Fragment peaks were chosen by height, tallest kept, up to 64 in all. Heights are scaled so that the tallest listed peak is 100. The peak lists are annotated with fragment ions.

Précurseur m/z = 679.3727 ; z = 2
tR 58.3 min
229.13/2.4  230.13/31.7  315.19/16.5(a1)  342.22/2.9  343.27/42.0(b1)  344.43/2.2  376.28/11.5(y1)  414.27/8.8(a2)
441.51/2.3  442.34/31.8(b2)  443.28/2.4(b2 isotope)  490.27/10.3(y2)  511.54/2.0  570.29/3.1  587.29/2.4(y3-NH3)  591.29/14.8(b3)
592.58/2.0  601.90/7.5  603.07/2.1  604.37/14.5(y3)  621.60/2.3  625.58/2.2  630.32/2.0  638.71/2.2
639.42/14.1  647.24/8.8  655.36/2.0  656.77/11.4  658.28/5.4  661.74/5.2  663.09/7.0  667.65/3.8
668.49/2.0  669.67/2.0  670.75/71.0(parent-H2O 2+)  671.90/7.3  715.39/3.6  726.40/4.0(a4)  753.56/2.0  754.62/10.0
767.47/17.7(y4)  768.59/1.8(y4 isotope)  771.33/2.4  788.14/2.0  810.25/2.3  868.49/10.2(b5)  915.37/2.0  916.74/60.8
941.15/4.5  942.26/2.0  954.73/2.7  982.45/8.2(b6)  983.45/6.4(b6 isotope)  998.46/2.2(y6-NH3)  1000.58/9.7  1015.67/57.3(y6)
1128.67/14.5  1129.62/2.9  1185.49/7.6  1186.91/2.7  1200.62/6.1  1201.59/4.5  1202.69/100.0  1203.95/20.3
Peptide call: [TMT6plex]-LVC[Methylthio]YNNK[TMT6plex] [confident]
Modified residues: a TMT 6/10/11-plex tag on the N-terminus, methylthio (MMTS) blocking on C3 and a TMT 6/10/11-plex tag on K7 | Protein match: Junctional adhesion molecule A (F11R, Q9Y624) | Residues: 72-78 | Taxon: Homo sapiens | Order not fixed by the main ion series: none

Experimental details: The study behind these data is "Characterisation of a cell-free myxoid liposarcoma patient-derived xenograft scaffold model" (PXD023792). Source organism: Homo sapiens. Decellularised scaffolds were homogenised, lysed in SDS/TEAB, reduced, alkylated (MMTS) and trypsin-digested by FASP, then TMT-labelled and analysed by LC-MS/MS on an Orbitrap Fusion. Recorded for this sample: material: decellularised tumour scaffold; clinical group: myxoid liposarcoma. Protease used: trypsin. Instrument: Orbitrap Fusion, CID. Fragment masses are of low resolution, good to about 0.5 m/z.